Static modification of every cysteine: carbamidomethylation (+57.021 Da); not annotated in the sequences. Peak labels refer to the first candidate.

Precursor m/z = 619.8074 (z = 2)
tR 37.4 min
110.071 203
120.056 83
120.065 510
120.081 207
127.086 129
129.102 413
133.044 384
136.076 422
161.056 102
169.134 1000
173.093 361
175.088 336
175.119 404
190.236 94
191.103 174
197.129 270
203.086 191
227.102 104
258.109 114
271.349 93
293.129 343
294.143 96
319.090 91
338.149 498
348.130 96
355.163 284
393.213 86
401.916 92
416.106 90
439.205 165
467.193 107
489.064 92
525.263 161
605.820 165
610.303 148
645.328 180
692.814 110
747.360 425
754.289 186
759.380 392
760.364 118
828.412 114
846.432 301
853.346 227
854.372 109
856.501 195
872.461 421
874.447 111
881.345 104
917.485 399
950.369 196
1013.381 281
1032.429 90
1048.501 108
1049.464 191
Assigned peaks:
| m/z | ion |
|---|---|
| 120.065 | y1 |
| 191.103 | y2 |
| 393.213 | b3 |
| 747.360 | b6 |
| 846.432 | b7 |
| 917.485 | b8 |
| 1048.501 | b9 |
| 173.093 | y2-H2O |
| 828.412 | b7-H2O |
| 355.163 | int(PEQ) |
| 525.263 | int(PEQVA) |
| 136.076 | imm(Y) |
Best hit: KYTPEQVAMAT, 99%
PTMs: none
Calculated monoisotopic mass: 1237.6013 Da
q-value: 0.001
Protein match: Fructose-bisphosphate aldolase B (ALDOB, P05062)
Precursor neutral mass: 1237.600 Da

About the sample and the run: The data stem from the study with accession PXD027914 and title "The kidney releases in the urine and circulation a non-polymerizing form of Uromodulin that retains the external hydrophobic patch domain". Material from Homo sapiens was analysed. Peptides were produced with trypsin as the protease. Fragmentation: HCD.